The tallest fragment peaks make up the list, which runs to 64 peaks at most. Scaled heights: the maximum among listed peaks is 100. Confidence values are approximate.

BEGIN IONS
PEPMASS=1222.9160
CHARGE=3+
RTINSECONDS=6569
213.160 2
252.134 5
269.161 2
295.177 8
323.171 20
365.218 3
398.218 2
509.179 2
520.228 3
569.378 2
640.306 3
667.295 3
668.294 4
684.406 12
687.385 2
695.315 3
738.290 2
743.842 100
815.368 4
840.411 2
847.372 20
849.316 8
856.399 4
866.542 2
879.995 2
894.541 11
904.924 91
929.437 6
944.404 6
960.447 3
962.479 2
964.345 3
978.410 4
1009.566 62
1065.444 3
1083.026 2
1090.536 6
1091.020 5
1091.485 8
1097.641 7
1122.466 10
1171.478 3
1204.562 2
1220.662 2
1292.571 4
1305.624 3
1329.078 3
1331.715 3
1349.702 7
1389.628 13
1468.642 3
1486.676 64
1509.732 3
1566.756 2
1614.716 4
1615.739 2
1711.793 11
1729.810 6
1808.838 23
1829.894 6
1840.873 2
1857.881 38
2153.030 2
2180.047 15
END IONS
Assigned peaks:
| m/z | ion |
|---|---|
| 847.372 | y8 |
| 978.410 | y9 |
| 1065.444 | y10 |
| 1122.466 | y11 |
| 1292.571 | y13 |
| 1389.628 | y14 |
| 695.315 | y14^2+ |
| 1486.676 | y15 |
| 743.842 | y15^2+ |
| 1711.793 | y18 |
| 856.399 | y18^2+ |
| 1808.838 | y19 |
| 904.924 | y19^2+ |
| 1329.078 | y26^2+ |
| 213.160 | b2 |
| 569.378 | b5 |
| 684.406 | b6 |
| 894.541 | b8 |
| 1009.566 | b9 |
| 1220.662 | b11 |
| 1349.702 | b12 |
| 1509.732 | b13 |
| 1566.756 | b14 |
| 1729.810 | b15 |
| 1857.881 | b16 |
| 929.437 | b16^2+ |
| 2180.047 | b20 |
| 960.447 | y20-17^2+ |
| 866.542 | a8 |
| 1829.894 | a16 |
| 252.134 | PPG internal |
| 323.171 | QPP internal |
| 365.218 | PPGL internal |
| 509.179 | C(cam)GYQ internal |
Ranking:
#1 VLLSRDPLDPNEC(cam)GYQPPGAPPGLGSMPSSSC(cam)GPR via the M+1 peak, 0.90
Modified residues: carbamidomethylation on C13 and carbamidomethylation on C32
Formula: C155H245N45O52S3
Explained intensity: 83%
Cleavages seen: 19 of 34
Protein: Ribonuclease P protein subunit p25-like protein (RPP25L, Q8N5L8)
Residues whose order the peaks leave open: V1-L2, L3-R5, P7-L8, P10-N11, P18-A20, G23-L24, P28-R35

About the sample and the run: This sample is of Homo sapiens origin. Conditions of this sample: run type: fraction series; material: cell lysate tryptic digest; method: 2D SCX-RP UHPLC-MS/MS, long gradients; fraction: SCX 100 mM salt step. Fragmentation by HCD.